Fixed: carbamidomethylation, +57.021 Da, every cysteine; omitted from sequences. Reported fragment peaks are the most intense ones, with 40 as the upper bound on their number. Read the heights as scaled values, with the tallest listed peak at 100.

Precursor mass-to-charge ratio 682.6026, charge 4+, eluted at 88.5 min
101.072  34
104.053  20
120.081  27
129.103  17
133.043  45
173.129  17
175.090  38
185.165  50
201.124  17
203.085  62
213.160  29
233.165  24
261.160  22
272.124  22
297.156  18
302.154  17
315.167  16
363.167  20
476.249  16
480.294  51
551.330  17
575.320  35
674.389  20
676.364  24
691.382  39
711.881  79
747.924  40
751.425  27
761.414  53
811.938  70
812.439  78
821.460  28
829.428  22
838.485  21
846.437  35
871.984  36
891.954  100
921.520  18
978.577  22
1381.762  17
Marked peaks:
| m/z | ion |
|---|---|
| 480.294 | y4+ |
| 551.330 | y5+ |
| 978.577 | y9+ |
| 676.364 | y12++ |
| 711.881 | y13++ |
| 761.414 | y14++ |
| 811.938 | y15++ |
| 891.954 | y16++ |
| 315.167 | b3+ |
| 575.320 | b5+ |
| 674.389 | b6+ |
| 846.437 | b8+ |
| 129.103 | y1-H2O+ |
| 297.156 | b3-H2O+ |
| 173.129 | int. TV-CO |
| 185.165 | int. LV-CO |
| 201.124 | int. TV |
| 213.160 | int. LV |
| 233.165 | int. FL-CO |
| 261.160 | int. FL |
| 272.124 | int. VDG |
| 363.167 | int. SQF |
| 476.249 | int. SQFL |
| 101.072 | immonium Q |
| 120.081 | immonium F |
| 133.043 | immonium C(cam) |
| 812.439 | y15++ isotope |
Matches:
1) VSQFLVDGVCTVANCVGKELAPHVK, 90%
Mods: only the fixed ones
Theoretical neutral mass: 2726.3884 Da
Precursor mass error: -2.6 ppm
Cleavages seen: 12 of 24
Source protein: Spartin (SPART, Q8N0X7)
Position in protein: 490-514
Organism: Homo sapiens
Observed mass: 2726.381 Da

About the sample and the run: The sample analysed here came from Homo sapiens. Sample conditions: extract: whole proteome; method: triplex SILAC (light/medium/heavy), basic reversed-phase fractionation, Q Exactive; silac mix: light DMSO, medium lenalidomide 1 uM, heavy lenalidomide 10 uM; fraction: 10. Protease: trypsin. Fragmentation: HCD.